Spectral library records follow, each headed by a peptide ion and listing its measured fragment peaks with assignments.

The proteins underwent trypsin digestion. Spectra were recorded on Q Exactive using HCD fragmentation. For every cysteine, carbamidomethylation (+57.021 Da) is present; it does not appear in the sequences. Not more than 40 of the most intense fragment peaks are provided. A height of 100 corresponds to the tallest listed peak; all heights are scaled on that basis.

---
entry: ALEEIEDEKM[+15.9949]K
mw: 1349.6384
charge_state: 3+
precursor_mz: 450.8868
masses: [102.055, 110.071, 129.102, 130.086, 134.060, 143.118, 147.113, 157.133, 173.128, 185.128, 195.076, 197.128, 213.087, 215.139, 230.150, 231.097, 240.134, 241.082, 243.134, 246.156, 259.092, 294.148, 326.171, 354.166, 372.176, 389.176, 422.243, 454.723, 510.240, 542.761, 551.285, 574.761, 583.765, 602.314, 666.312, 731.356, 777.343, 795.354, 844.440, 908.440]
heights: [15, 4, 25, 5, 5, 4, 10, 100, 5, 24, 5, 6, 6, 22, 4, 15, 4, 12, 14, 4, 21, 9, 4, 4, 4, 4, 4, 8, 6, 9, 5, 11, 6, 6, 9, 9, 4, 14, 5, 7]
label: ["immonium E", null, "y1-H2O", "y1-NH3", null, null, "y1", "a2", null, "b2", null, null, null, "internal LE-CO", "y2-CH4SO", "internal EE-CO", null, "internal EE-H2O", "internal LE", null, "internal EE", "y2", null, "internal LEE-H2O", "internal LEE", "y6-H2O 2+", "y3", "y7 2+", "y8-H2O 2+", null, "y4", "y9-H2O 2+", "y9 2+", "y5-CH4SO", "y5", "y6-CH4SO", "y6-H2O", "y6", "y7-CH4SO", "y7"]
Conf.: 0.99

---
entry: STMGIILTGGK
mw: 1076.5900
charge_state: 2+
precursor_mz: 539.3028
masses: [84.045, 84.081, 86.097, 91.926, 98.060, 104.053, 116.071, 120.081, 129.102, 130.086, 136.076, 143.081, 147.112, 157.097, 159.092, 161.092, 171.076, 185.165, 189.069, 189.087, 199.180, 204.134, 205.100, 213.159, 215.139, 227.175, 261.155, 284.196, 302.116, 302.153, 344.193, 362.203, 377.148, 415.236, 475.287, 588.371, 701.453, 758.476, 866.421, 889.516]
heights: [4, 9, 96, 5, 11, 100, 43, 6, 17, 6, 5, 34, 11, 9, 5, 48, 12, 28, 10, 43, 5, 9, 7, 8, 4, 6, 26, 10, 10, 13, 4, 37, 10, 7, 27, 36, 10, 52, 10, 21]
label: [null, "immonium K-NH3", "immonium L/I", null, null, "immonium M", null, null, "y1-H2O", "y1-NH3", null, null, "y1", null, null, "a2", "b2-H2O", null, "internal MG", "b2", "internal II-CO", "y2", null, null, "internal LT", "internal II", "y3", "internal GII", "b3-H2O", "internal MGI", "y4-H2O", "y4", "b4", "internal MGII", "y5", "y6", "y7", "y8", null, "y9"]
Conf.: 0.99

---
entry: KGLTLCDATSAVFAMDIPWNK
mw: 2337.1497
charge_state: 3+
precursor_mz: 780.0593
masses: [169.133, 191.118, 201.123, 212.103, 219.113, 219.149, 226.118, 228.134, 232.140, 256.144, 261.155, 284.139, 318.111, 325.186, 398.182, 399.163, 404.188, 447.235, 465.179, 506.250, 513.339, 515.255, 527.259, 544.287, 550.774, 657.371, 772.398, 788.395, 859.433, 903.438, 960.479, 974.475, 990.441, 1029.501, 1047.512, 1100.538, 1112.632, 1118.550, 1121.544, 1217.618]
heights: [5, 7, 5, 12, 11, 5, 6, 5, 6, 10, 28, 18, 7, 7, 14, 5, 5, 9, 7, 19, 6, 11, 9, 100, 16, 16, 11, 12, 11, 17, 5, 15, 5, 13, 6, 9, 5, 33, 15, 25]
label: [null, "internal FA-CO", null, null, "internal FA", null, null, null, null, "internal PW-CO", "y2", "internal PW", "internal AMD", null, "internal PWN", null, null, "y3", "internal FAMD", null, "b5", "b10-H2O 2+", "y4-NH3", "y4", "b11-H2O 2+", "y5", "y6", "b7", "b8", "y7", "b9", "y8", null, "b10-H2O", "b10", "b11-H2O", null, "b11", "y9", "b12"]
Conf.: 0.99